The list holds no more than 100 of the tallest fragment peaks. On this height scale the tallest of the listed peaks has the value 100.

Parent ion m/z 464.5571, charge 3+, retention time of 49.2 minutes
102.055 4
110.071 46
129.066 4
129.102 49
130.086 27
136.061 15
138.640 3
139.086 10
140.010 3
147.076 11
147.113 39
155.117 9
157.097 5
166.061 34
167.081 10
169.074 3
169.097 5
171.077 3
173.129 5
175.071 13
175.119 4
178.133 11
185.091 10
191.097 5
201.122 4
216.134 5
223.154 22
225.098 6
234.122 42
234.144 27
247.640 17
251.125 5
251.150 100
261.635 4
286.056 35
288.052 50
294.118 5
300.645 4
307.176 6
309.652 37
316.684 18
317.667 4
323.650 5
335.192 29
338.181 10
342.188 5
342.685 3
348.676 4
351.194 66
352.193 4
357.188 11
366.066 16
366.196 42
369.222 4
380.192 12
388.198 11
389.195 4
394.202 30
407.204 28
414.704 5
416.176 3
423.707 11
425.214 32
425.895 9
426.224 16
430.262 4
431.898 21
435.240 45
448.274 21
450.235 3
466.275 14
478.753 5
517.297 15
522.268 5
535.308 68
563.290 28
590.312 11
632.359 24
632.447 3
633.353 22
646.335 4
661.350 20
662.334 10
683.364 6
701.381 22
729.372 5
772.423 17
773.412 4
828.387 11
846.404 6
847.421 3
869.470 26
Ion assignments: 147.113 = y1 +K; 234.144 = y2 +S; 335.192 = y3 +T; 448.274 = y4 +L; 535.308 = y5 +S; 632.359 = y6 +P; 316.684 = y6 2+; 251.150 = b2 +LH; 338.181 = b3 +S; 425.214 = b4 +S; 522.268 = b5 +P; 261.635 = b5 2+; 129.102 = y1-H2O; 130.086 = y1-NH3; 216.134 = y2-H2O; 430.262 = y4-H2O; 517.297 = y5-H2O; 701.381 = y7-H3PO4; 351.194 = y7-H3PO4 2+; 772.423 = y8-H3PO4; 869.470 = y9-H3PO4; 435.240 = y9-H3PO4 2+; 478.753 = y10-H3PO4 2+; 407.204 = b4-H2O; 380.192 = b8-H3PO4 2+; 846.404 = b9-H3PO4; 423.707 = b9-H3PO4 2+; 223.154 = a2; 431.898 = precursor-H3PO4 3+; 147.076 = internal-SS-CO; 157.097 = internal-SP-CO; 167.081 = internal-SP-H2O; 169.097 = internal-PA; 173.129 = internal-SL-CO; 175.071 = internal-SS; 185.091 = internal-SP; 201.122 = internal-SL; 225.098 = internal-HS; 110.071 = imm(H)
Proposed sequence: LHSSPAS[Phospho]PSLTSK
Match probability: 0.99
PTMs: phosphorylation on S7
Bonds covered: 10 of 12
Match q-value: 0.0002
Neutral mass: 1390.649 Da

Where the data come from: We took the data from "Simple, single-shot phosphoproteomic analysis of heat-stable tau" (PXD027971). Species in the dataset: Macaca mulatta and Rattus norvegicus. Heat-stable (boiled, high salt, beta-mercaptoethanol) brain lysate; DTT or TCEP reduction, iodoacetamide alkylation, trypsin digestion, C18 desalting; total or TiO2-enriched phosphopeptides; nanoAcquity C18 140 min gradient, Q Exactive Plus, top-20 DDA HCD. For digestion, trypsin was used.